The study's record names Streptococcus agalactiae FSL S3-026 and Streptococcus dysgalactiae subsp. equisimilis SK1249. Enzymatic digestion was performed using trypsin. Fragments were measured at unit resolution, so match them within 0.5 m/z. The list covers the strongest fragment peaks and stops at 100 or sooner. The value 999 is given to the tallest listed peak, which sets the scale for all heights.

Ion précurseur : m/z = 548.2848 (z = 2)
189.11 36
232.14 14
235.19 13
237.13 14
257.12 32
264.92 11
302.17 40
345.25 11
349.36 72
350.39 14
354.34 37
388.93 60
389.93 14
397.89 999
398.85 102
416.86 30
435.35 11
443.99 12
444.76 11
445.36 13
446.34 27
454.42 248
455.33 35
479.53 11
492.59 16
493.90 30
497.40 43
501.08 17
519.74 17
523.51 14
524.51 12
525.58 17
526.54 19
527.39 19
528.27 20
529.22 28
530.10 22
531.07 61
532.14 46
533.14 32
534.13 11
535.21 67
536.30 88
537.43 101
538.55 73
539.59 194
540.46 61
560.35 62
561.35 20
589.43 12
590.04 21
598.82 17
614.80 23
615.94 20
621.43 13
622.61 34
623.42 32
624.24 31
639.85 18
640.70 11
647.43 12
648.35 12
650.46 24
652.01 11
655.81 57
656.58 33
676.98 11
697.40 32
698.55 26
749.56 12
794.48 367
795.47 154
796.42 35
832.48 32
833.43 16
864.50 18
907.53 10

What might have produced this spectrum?
* GMLPHNTLGR, probability 90%

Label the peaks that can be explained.
- 446.34: y4
- 560.35: y5 +N
- 697.40: y6 +H
- 349.36: y6^2+
- 794.48: y7 +P
- 397.89: y7^2+
- 454.42: y8^2+ +L
- 189.11: b2 +GM
- 302.17: b3 +L
- 536.30: b5 +PH
- 650.46: b6 +N
- 539.59: parent-H2O^2+
- 561.35: y5 iso1
- 795.47: y7 iso1

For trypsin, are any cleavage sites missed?
None.